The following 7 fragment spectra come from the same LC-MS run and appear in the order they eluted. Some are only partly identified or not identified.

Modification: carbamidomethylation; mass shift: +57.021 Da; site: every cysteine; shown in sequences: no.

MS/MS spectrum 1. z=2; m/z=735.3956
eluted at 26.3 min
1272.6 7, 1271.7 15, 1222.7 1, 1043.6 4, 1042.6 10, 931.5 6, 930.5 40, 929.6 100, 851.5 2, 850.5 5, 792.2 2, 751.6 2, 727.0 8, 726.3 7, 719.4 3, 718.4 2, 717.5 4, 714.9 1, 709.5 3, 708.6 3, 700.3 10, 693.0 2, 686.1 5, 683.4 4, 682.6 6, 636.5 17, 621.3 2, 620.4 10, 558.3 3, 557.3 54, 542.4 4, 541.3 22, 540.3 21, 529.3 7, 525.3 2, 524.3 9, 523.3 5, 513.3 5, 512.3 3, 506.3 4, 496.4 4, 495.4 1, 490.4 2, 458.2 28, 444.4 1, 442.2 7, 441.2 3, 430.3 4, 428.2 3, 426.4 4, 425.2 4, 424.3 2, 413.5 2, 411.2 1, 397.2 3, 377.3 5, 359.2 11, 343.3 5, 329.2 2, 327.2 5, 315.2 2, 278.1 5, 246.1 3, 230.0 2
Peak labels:
377.3: y_3
506.3: y_4
620.4: y_5
719.4: y_6
929.6: y_8
1042.6: y_9
1271.7: y_11
636.5: y_11^2
686.1: y_12^2
428.2: b_4
541.3: b_5
850.5: b_8
1222.7: b_11
359.2: y_3-H2O
523.3: b_5-H2O
524.3: b_5-NH3
513.3: a_5
525.3: b_5-NH3 isotope
542.4: b_5 isotope
851.5: b_8 isotope
930.5: y_8 isotope
1043.6: y_9 isotope
1272.6: y_11 isotope
Possible identities:
  VVN[Deamidated]NIPLVNEETK (confidence 55%)
  VVNN[Deamidated]IPLVNEETK (confidence 40%)

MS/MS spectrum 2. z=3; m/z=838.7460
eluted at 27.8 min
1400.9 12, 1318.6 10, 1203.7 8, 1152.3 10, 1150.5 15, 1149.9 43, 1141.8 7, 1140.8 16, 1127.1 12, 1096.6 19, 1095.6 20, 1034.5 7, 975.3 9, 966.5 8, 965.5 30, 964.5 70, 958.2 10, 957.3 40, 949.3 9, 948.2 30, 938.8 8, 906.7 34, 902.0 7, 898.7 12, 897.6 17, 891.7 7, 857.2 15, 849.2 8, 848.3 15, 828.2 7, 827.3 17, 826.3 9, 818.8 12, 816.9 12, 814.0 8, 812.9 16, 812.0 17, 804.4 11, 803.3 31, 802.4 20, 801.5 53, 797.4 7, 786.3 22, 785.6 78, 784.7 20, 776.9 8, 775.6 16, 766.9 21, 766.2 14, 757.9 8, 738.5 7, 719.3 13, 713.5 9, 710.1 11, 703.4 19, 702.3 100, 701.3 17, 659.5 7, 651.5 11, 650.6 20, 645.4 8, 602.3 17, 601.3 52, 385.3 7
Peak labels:
601.3: y_5
702.3: y_6
801.5: y_7
964.5: y_8
1095.6: y_9
776.9: y_13^2
827.3: y_14^2
1149.9: y_20^2
713.5: b_7
1203.7: b_11
659.5: b_12^2
710.1: b_13^2
775.6: b_14^2
857.2: b_15^2
906.7: b_16^2
897.6: b_16-H2O^2
948.2: b_17-H2O^2
701.3: b_13-NH3^2 or b_13-H2O^2
957.3: y_16^2 or b_17^2
703.4: y_6 isotope
802.4: y_7 isotope
965.5: y_8 isotope
Possible identities:
  SKPGMVIFTNQNTMYVTPNQDK picked at isotope +1 (confidence 98%)

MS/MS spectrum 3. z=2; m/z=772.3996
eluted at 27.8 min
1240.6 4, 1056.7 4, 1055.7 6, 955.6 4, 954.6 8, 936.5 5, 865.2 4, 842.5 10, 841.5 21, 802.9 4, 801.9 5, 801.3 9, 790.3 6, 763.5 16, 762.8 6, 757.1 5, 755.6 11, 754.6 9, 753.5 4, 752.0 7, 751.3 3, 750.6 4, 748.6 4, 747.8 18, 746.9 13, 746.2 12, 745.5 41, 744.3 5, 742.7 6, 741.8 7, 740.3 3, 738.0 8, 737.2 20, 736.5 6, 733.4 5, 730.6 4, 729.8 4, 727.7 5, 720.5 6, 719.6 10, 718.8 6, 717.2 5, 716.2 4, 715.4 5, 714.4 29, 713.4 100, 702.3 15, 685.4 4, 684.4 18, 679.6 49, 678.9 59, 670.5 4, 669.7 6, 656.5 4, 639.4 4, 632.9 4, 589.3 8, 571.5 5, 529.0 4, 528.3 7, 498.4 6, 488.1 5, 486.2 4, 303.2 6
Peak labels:
303.2: y_3
713.4: y_7
841.5: y_8
954.6: y_9
1055.7: y_10
678.9: y_12^2
736.5: y_13^2
488.1: b_4
589.3: b_5
702.3: b_6
1240.6: b_11
684.4: b_6-H2O
685.4: b_6-H2O isotope
714.4: y_7 isotope
842.5: y_8 isotope
955.6: y_9 isotope
1056.7: y_10 isotope
Possible identities:
  ADWDTLKPALEAGR picked at isotope +1 (confidence 99%)

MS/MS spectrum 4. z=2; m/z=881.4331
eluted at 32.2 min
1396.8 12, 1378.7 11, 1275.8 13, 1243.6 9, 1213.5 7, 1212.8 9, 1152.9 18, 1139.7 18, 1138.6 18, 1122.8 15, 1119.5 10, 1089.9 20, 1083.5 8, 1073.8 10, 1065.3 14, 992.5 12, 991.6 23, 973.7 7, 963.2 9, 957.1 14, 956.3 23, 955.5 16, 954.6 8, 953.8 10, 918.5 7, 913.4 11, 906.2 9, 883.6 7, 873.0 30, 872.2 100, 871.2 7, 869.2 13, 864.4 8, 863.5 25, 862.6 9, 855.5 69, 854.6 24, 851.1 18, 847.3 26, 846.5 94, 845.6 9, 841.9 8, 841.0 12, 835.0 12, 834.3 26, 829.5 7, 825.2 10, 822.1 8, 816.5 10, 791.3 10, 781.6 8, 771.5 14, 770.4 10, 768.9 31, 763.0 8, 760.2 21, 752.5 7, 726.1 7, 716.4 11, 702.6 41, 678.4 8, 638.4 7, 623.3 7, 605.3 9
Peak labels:
678.4: y_6
862.6: y_8
991.6: y_9
1138.6: y_10
1275.8: y_11
638.4: y_11^2
760.2: y_13^2
816.5: y_14^2
623.3: b_5
770.4: b_6
1083.5: b_9
1212.8: b_10
1396.8: b_12
845.6: y_8-NH3
973.7: y_9-H2O
605.3: b_5-H2O
752.5: b_6-H2O
1378.7: b_12-H2O
872.2: parent-H2O^2
992.5: y_9 isotope
Possible identities:
  EINEHFEALEAIMSK picked at isotope +1 (confidence 99%)

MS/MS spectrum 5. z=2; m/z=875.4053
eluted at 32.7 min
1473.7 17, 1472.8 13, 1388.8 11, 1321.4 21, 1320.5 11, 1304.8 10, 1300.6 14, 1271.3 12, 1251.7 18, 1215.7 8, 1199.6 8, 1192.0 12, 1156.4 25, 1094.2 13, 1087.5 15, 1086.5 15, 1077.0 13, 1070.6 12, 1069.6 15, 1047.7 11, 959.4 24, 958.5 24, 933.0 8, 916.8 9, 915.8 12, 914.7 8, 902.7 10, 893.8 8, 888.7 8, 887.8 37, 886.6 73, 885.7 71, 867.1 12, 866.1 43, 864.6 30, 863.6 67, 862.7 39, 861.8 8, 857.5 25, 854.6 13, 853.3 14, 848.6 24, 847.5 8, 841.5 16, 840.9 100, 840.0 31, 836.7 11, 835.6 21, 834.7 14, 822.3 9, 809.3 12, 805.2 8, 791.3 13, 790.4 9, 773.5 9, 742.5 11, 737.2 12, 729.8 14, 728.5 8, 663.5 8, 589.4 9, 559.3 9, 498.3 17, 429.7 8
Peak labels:
498.3: y_4
958.5: y_8
1086.5: y_9
1199.6: y_10
1300.6: y_11
1472.8: y_13
663.5: b_6
791.3: b_7
1251.7: b_11
773.5: b_7-H2O
866.1: parent-H2O^2
Possible identities:
  YLGDTIQSEEDFFGK picked at isotope +1 (confidence 99%)

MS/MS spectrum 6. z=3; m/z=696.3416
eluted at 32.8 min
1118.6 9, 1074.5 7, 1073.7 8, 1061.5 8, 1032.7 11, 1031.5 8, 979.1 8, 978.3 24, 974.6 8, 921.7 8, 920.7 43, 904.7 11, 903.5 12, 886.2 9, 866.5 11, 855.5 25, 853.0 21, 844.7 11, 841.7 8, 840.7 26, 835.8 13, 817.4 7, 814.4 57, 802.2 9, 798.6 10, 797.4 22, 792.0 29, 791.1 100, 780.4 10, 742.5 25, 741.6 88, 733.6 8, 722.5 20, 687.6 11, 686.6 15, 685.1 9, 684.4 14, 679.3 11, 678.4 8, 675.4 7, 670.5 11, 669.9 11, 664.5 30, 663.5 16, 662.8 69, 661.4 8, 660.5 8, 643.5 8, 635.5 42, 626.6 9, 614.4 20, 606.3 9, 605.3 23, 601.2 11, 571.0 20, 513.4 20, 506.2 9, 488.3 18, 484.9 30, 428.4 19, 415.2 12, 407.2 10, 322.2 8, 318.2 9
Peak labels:
322.2: y_2
855.5: y_7
428.4: y_7^2
484.9: y_8^2
513.4: y_9^2
571.0: y_10^2
635.5: y_11^2
741.6: y_13^2
791.1: y_14^2
840.7: y_15^2
920.7: y_16^2
978.3: y_17^2
407.2: b_3
506.2: b_4
605.3: b_5
817.4: b_7
1061.5: b_9
1118.6: b_10
664.5: b_12^2
733.6: b_13^2
606.3: b_5 isotope
Possible identities:
  MDCVVVIEDGLPHAVEFR picked at isotope +1 (confidence 99%)

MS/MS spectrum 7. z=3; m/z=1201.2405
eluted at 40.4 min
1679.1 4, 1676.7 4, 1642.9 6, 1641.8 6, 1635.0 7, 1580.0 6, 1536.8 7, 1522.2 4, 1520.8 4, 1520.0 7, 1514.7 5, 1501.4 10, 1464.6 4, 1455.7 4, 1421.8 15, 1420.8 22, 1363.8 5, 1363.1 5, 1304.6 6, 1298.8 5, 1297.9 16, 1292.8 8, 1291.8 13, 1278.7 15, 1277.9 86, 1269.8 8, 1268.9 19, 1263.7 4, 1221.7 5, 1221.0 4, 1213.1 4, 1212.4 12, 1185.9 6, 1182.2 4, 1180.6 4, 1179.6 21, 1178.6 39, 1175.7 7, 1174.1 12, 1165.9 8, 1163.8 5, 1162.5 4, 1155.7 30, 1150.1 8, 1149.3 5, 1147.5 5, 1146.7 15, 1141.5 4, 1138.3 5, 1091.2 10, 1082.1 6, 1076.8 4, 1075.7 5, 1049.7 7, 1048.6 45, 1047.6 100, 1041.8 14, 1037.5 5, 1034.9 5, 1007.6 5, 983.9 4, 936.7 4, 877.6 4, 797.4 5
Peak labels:
1047.6: y_9
1178.6: y_10
1291.8: y_11
1420.8: y_12
1520.0: y_13
1149.3: y_19^2
1297.9: y_22^2
1580.0: y_27^2
1007.6: b_9
1175.7: b_11
1304.6: b_12
983.9: b_17^2
1041.8: b_18^2
1091.2: b_19^2
1155.7: b_20^2
1212.4: b_21^2
1277.9: b_22^2
1146.7: b_20-H2O^2
1268.9: b_22-H2O^2
1048.6: y_9 isotope
1179.6: y_10 isotope
1292.8: y_11 isotope
1421.8: y_12 isotope
1520.8: y_13 isotope
Possible identities:
  ILTDSACDMPAEELEKYDVELMPLYVIEGEK picked at isotope +1 (confidence 90%)

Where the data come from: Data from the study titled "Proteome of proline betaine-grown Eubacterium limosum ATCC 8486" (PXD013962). Species of origin: Eubacterium limosum. The study asks which enzymes let the human gut acetogen Eubacterium limosum demethylate proline betaine to N-methyl proline. Cells grown on defined medium with proline betaine were profiled by proteomics, and the proteomes were compared with lactate-grown cells to find the proline betaine:tetrahydrofolate methyltransferase system. Sample conditions: strain: ATCC 8486; material: cells; medium: defined medium with 50 mM proline betaine; treatment: growth substrate proline betaine. Proteins were proteolysed with trypsin. MS used: Orbitrap Fusion. MS2 resolution: low (0.5 m/z tolerance).